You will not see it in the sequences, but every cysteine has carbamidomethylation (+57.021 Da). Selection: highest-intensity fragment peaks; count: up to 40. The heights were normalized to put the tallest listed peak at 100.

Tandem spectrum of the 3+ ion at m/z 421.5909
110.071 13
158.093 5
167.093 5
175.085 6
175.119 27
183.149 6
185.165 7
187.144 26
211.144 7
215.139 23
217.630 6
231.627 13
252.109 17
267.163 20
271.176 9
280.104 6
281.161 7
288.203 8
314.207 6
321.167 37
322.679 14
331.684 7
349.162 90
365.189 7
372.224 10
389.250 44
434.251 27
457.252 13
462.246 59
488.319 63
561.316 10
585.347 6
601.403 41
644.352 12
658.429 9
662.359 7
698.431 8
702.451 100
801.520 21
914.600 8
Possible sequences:
1. PGGHLVTLVTLR | 0.99
Mods: none; Elemental formula: C57H99N17O15; Intensity explained: 88%; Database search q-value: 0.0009; Source protein: Indolethylamine N-methyltransferase (Inmt, P40936); Position in protein: 190-201; Protein's organism: Mus musculus; Neutral mass: 1261.751 Da; Stretches of unproven order: P1-H4
What each peak is: 175.119: y1, 288.203: y2, 389.250: y3, 488.319: y4, 601.403: y5, 702.451: y6, 801.520: y7, 914.600: y8, 349.162: b4, 175.085: b4++, 462.246: b5, 231.627: b5++, 561.316: b6, 281.161: b6++, 662.359: b7, 331.684: b7++, 158.093: y1-NH3, 271.176: y2-NH3, 372.224: y3-NH3, 644.352: b7-H2O, 322.679: b7-H2O++, 321.167: a4, 434.251: a5, 187.144: internal-TL-CO, 215.139: internal-TL, 252.109: internal-GGH, 314.207: internal-LVT, 110.071: immonium H

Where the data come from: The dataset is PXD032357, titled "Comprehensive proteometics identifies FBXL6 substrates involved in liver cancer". The material is from Mus musculus. Sample details: material: liver tissue; health: normal tissue. The digestion used trypsin. Measured on Orbitrap Fusion (HCD).